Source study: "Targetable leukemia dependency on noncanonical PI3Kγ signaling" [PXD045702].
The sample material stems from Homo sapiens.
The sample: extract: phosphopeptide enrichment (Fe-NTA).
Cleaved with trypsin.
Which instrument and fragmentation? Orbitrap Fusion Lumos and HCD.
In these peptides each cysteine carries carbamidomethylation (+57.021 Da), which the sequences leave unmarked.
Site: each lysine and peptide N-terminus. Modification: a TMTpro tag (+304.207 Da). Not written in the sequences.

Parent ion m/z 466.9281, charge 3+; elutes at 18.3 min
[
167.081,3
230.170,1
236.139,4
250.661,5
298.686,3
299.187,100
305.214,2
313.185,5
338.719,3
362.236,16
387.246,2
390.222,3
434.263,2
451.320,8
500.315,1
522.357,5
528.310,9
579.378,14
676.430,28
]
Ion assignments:
  305.214 intact tag
  338.719 y(4)^2
  362.236 b(1)
  387.246 y(5)^2
  434.263 prec-H3PO4^3
  451.320 y(1)
  522.357 y(2)
  528.310 b(3)-H3PO4
  579.378 y(3)
  676.430 y(4)
Best hit: GPS[+79.9663]PPGAK
Confidence in the match: 99%
Elemental formula: C47[13C]14H102N11[15N]4O19P | Precursor error: +4.3 ppm | Intensity explained: 42% | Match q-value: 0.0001 | From protein: ATPase WRNIP1 (WRNIP1, Q96S55) | Residues: 63-70 | Neutral mass: 1397.762 Da | Residues the ladder does not order: P2-S3